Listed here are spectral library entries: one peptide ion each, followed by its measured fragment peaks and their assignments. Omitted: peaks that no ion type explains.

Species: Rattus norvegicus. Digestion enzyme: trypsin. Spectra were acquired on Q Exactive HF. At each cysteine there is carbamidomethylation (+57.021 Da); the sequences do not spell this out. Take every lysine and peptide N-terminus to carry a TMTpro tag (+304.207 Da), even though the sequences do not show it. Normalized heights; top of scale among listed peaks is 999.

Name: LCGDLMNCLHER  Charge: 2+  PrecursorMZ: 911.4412
110.071 64 immonium H
175.119 96 y1
304.162 16 y2
305.215 70 whole tag
390.304 58 a1
418.299 110 b1
424.194 24 y3-NH3
441.221 33 y3
554.305 22 y4
578.330 25 b2
714.335 26 y5
750.378 107 b4
811.351 26 y6-NH3
824.384 16 b11 2+
828.378 34 y6
863.462 46 b5
959.419 38 y7
994.504 32 b6
1055.477 32 y8-NH3
1072.504 310 y8
1108.545 28 b7
1170.506 16 y9-NH3
1187.530 21 y9
1244.552 70 y10
1268.576 33 b8
1381.660 32 b9
1387.556 24 y11-NH3
1404.583 176 y11
1518.715 32 b10
1821.872 999 p
Posterior probability: 0.99

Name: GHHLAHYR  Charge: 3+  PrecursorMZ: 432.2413
110.071 999 immonium H
112.087 41 immonium R-NH3
136.076 41 immonium Y
158.092 39 y1-NH3
175.119 215 y1
209.103 68 internal AH
223.155 68 internal HL-CO
251.150 35 internal HL
301.128 22 internal HY
305.214 71 whole tag
318.680 81 b3 2+
321.155 35 y2-NH3
322.187 51 internal HLA
338.182 44 y2
362.235 129 b1
372.166 25 internal AHY
375.223 16 b4 2+
398.714 58 y6 2+
458.215 37 y3-NH3
467.243 16 y7 2+
471.299 183 a2
475.240 90 y3
499.294 369 b2
529.251 36 y4-NH3
546.278 324 y4
608.358 85 a3
636.354 20 b3
642.334 26 y5-NH3
659.362 332 y5
796.420 130 y6
Posterior probability: 0.99